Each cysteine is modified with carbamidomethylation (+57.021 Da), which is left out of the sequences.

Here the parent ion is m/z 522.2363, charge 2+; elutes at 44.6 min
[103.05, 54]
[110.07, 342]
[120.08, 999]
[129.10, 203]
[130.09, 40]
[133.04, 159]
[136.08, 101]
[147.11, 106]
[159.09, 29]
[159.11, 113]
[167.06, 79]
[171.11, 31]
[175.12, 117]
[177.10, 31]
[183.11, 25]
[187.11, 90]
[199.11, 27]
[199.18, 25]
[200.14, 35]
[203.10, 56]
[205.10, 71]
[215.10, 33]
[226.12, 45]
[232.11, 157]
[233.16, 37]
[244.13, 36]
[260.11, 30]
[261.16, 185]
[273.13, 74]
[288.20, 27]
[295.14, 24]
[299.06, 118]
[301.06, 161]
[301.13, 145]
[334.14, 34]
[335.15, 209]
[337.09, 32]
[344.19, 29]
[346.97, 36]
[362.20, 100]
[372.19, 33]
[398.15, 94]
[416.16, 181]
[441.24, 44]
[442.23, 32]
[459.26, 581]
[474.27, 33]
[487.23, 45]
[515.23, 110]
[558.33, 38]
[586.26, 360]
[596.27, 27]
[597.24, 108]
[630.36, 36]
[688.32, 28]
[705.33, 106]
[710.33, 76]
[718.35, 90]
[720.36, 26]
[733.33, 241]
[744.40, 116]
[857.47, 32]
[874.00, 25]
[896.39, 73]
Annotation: imm F = 120.08, y2 = 335.15, imm C(cam) = 133.04, y1 = 175.12, y4 = 597.24, y5 = 710.33, y7 = 896.39, b2 = 205.10, b3 = 334.14, a2 = 177.10
Peptide candidates:
1) FGEIFDCR 99%
Calculated mass: 1042.4542 Da | Precursor mass error: +3.7 ppm | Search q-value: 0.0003 | Order not shown by the fragments: F5-D6

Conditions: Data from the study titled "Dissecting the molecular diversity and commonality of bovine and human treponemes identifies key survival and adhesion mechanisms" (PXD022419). Recorded for this sample: organism: Treponema pedis; material: cell pellet. The digestion used trypsin. Mass spectrometer used: Q Exactive.